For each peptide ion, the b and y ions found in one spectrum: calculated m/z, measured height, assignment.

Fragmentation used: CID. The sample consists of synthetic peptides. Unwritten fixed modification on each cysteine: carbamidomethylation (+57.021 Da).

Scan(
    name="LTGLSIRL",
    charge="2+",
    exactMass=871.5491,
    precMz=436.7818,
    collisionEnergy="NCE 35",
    peaks={
    215.139: (34, "b2"),
    272.160: (5, "b3"),
    288.203: (5, "y2"),
    371.235: (12, "b7(2+)"),
    380.240: (9, "y7(2+)"),
    385.245: (14, "b4"),
    401.287: (10, "y3"),
    472.277: (3, "b5"),
    488.319: (43, "y4"),
    585.361: (1, "b6"),
    601.403: (6, "y5"),
    658.425: (100, "y6"),
    741.462: (6, "b7"),
    759.472: (12, "y7")
}
)

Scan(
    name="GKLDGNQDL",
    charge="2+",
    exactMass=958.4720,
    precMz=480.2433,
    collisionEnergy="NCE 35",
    peaks={
    186.124: (10, "b2"),
    247.129: (16, "y2"),
    299.208: (6, "b3"),
    357.182: (3, "b7(2+)"),
    375.187: (9, "y3"),
    414.235: (51, "b4"),
    451.733: (2, "y8(2+)"),
    471.256: (100, "b5"),
    489.230: (2, "y4"),
    546.252: (10, "y5"),
    585.299: (6, "b6"),
    661.279: (8, "y6"),
    713.358: (19, "b7"),
    774.363: (9, "y7"),
    828.385: (30, "b8")
}
)

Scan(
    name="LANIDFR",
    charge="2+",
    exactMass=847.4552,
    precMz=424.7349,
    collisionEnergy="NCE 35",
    peaks={
    175.119: (2, "y1"),
    185.128: (29, "b2"),
    299.171: (12, "b3"),
    322.187: (34, "y2"),
    332.674: (11, "y5(2+)"),
    368.193: (1, "y6(2+)"),
    412.255: (15, "b4"),
    437.214: (32, "y3"),
    527.282: (21, "b5"),
    550.298: (19, "y4"),
    664.341: (100, "y5"),
    674.351: (1, "b6"),
    735.378: (12, "y6")
}
)

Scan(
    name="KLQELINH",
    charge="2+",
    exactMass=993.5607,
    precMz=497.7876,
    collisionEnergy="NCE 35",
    peaks={
    156.077: (58, "y1"),
    242.186: (26, "b2"),
    248.648: (3, "y4(2+)"),
    250.147: (2, "b4(2+)"),
    270.120: (65, "y2"),
    313.169: (3, "y5(2+)"),
    363.231: (3, "b6(2+)"),
    370.245: (18, "b3"),
    383.204: (36, "y3"),
    433.740: (10, "y7(2+)"),
    612.372: (24, "b5"),
    625.330: (48, "y5"),
    725.456: (83, "b6"),
    753.389: (51, "y6"),
    839.499: (89, "b7"),
    866.473: (100, "y7")
}
)

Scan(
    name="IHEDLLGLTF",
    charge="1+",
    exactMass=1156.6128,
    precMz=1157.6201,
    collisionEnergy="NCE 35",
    peaks={
    380.218: (1, "y3"),
    495.220: (6, "b4"),
    608.304: (17, "b5"),
    663.408: (2, "y6"),
    721.388: (33, "b6"),
    778.409: (34, "b7"),
    891.493: (100, "b8"),
    907.477: (1, "y8"),
    992.541: (63, "b9"),
    1044.536: (2, "y9")
}
)

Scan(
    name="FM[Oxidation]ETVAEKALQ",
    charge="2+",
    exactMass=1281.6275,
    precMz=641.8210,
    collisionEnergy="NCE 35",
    peaks={
    260.160: (12, "y2"),
    295.111: (16, "b2"),
    330.190: (1, "y6(2+)"),
    331.198: (3, "y3"),
    424.154: (15, "b3"),
    459.293: (28, "y4"),
    476.726: (7, "b8(2+)"),
    512.244: (13, "b9(2+)"),
    525.201: (20, "b4"),
    568.287: (46, "y10(2+)"),
    588.335: (28, "y5"),
    624.270: (72, "b5"),
    659.372: (77, "y6"),
    695.307: (10, "b6"),
    758.441: (27, "y7"),
    824.349: (18, "b7"),
    859.488: (27, "y8"),
    952.444: (8, "b8"),
    988.531: (54, "y9"),
    1023.482: (24, "b9"),
    1135.566: (12, "y10"),
    1136.566: (100, "b10")
}
)

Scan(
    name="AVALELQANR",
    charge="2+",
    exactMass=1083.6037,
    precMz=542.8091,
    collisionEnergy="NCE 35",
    peaks={
    171.113: (14, "b2"),
    175.119: (6, "y1"),
    242.150: (30, "b3"),
    289.162: (45, "y2"),
    355.234: (27, "b4"),
    360.199: (66, "y3"),
    365.696: (2, "y6(2+)"),
    422.238: (10, "y7(2+)"),
    457.756: (69, "y8(2+)"),
    484.277: (58, "b5"),
    488.258: (73, "y4"),
    507.291: (3, "y9(2+)"),
    597.361: (55, "b6"),
    601.342: (78, "y5"),
    725.419: (48, "b7"),
    730.384: (100, "y6"),
    796.456: (47, "b8"),
    843.468: (45, "y7"),
    910.499: (15, "b9"),
    914.505: (65, "y8")
}
)

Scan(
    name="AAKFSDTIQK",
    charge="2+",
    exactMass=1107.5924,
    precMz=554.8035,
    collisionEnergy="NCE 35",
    peaks={
    271.176: (9, "b3"),
    275.171: (6, "y2"),
    388.255: (2, "y3"),
    417.721: (2, "b8(2+)"),
    418.245: (27, "b4"),
    419.719: (5, "y7(2+)"),
    481.751: (4, "b9(2+)"),
    483.766: (78, "y8(2+)"),
    489.303: (40, "y4"),
    505.277: (8, "b5"),
    519.285: (18, "y9(2+)"),
    604.330: (11, "y5"),
    620.304: (32, "b6"),
    691.362: (55, "y6"),
    721.352: (4, "b7"),
    834.436: (9, "b8"),
    838.430: (100, "y7"),
    962.494: (12, "b9"),
    966.525: (5, "y8")
}
)